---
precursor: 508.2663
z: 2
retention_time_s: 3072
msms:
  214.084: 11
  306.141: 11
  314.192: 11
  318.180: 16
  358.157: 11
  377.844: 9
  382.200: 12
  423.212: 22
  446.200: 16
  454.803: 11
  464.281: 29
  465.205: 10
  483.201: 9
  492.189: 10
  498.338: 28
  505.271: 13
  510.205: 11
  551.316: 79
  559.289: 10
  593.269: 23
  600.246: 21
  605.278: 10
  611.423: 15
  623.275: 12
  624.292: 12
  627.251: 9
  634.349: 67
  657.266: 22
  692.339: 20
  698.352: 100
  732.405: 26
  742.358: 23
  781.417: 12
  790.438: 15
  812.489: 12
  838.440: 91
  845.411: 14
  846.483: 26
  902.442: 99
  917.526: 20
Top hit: LGFM(+15.99)SAFVK [very high]
Formula: C48H74N10O12S
Theoretical neutral mass: 1014.5208 Da
Explained intensity: 59%
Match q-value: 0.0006
From protein: Dihydrolipoyllysine-residue succinyltransferase component of 2-oxoglutarate dehydrogenase complex, mitochondrial (DLST, P11179)
Protein positions: 280-288
Taxon: Bos taurus
Measured neutral mass: 1014.518 Da
Order taken from the database: F7-K9
Peak annotations:
m/z 306.141: int SAF
m/z 318.180: b_3
m/z 423.212: y_7^2
m/z 464.281: y_4
m/z 465.205: b_4
m/z 551.316: y_5
m/z 605.278: b_6-18
m/z 623.275: b_6
m/z 634.349: y_6-64
m/z 698.352: y_6
m/z 781.417: y_7-64
m/z 838.440: y_8-64
m/z 845.411: y_7
m/z 902.442: y_8

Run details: Sample from Bos taurus. The study follows proteome changes across preimplantation development of bovine embryos produced in vivo in superovulated, inseminated donor cows. Pools of embryos at successive stages (8-12 cell, morula, compact morula, blastocyst in these runs) were compared by label-free spectral counting, with pairwise comparisons between consecutive stages. Proteins were digested with trypsin. The instrument used was timsTOF Pro.